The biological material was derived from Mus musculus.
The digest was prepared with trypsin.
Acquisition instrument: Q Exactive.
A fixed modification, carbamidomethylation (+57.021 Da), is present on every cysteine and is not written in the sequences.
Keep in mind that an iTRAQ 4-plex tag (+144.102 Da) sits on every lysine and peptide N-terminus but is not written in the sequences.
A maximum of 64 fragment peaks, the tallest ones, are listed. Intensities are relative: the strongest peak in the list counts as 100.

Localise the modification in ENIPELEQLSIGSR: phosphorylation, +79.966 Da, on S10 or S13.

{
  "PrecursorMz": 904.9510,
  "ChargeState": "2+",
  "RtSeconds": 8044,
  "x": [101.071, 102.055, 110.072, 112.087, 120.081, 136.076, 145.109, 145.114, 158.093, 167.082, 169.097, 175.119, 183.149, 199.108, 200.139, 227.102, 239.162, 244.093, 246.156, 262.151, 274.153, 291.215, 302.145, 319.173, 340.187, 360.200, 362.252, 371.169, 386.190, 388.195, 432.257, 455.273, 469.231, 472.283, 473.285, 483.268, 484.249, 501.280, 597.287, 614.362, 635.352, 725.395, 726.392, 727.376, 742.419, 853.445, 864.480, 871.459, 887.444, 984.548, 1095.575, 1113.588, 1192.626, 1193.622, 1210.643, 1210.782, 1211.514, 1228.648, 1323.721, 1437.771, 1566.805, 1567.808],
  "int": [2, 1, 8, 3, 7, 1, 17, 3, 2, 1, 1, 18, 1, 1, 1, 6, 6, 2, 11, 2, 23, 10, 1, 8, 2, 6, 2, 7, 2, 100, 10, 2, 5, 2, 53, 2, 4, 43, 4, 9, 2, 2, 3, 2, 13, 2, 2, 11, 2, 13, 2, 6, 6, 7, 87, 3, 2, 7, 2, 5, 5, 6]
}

With the modification at S10, the peptide reads ENIPELEQLS(ph)IGSR. Judged by y2 at 262.151, y3 at 319.173 and y4 at 432.257, the fit is to S10 and not to S13.

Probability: 99%
Identified fragments: immonium Q 101.071 | immonium E 102.055 | immonium R-17 112.087 | cleaved tag 145.109 | y1-17 158.093 | y1 175.119 | PE-28 internal 199.108 | PE internal 227.102 | a1 246.156 | y2 262.151 | b1 274.153 | y3-17 302.145 | y3 319.173 | IPE internal 340.187 | a2 360.200 | b2-17 371.169 | b2 388.195 | y4 432.257 | PELE internal 469.231 | a3 473.285 | b3-18 483.268 | b3-17 484.249 | b3 501.280 | y10-18^2+ 597.287 | y6-98 614.362 | b5 727.376 | y7-98 742.419 | y8-98 871.459 | y9-98 984.548 | y10-98 1113.588 | b9-18 1192.626 | b9-17 1193.622 | b9 1210.643 | y12-98 1323.721 | y13-98 1437.771